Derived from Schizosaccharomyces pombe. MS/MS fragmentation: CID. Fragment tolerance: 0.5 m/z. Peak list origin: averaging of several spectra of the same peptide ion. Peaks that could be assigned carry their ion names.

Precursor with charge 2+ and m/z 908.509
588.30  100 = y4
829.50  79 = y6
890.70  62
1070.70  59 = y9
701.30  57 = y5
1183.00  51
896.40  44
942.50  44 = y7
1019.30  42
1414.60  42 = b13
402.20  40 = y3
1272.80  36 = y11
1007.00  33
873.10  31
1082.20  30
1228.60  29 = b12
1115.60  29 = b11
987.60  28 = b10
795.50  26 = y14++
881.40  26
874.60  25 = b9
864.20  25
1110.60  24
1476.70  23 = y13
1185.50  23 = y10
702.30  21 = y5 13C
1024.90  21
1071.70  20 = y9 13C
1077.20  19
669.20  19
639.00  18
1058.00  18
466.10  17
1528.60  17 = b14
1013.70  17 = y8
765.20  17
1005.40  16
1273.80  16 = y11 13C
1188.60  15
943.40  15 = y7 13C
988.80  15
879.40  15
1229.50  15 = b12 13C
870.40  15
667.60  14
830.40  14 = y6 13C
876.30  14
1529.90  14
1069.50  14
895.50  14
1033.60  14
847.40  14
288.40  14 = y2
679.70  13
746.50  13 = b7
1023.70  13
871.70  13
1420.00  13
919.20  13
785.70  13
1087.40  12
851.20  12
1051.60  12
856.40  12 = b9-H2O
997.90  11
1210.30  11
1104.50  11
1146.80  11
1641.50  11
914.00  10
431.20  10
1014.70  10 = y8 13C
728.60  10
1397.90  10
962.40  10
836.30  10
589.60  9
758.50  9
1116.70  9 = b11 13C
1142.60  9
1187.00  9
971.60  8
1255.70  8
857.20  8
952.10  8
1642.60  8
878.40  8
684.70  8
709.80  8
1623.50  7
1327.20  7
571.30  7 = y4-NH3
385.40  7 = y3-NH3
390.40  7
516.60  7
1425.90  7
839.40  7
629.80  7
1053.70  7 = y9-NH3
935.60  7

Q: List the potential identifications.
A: ILLGFSDGALQIWNLR
Estimated probability: 99%

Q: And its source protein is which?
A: U3 small nucleolar RNA-associated protein 21 homolog (SPCC1672.07, O14053), residues 176 to 191.

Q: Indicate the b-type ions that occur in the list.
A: b7, b9, b10, b11, b12, b13 and b14.

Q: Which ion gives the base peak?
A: The identity of the m/z 588.30 peak is y4: the last 4 residues (WNLR), charge 1+.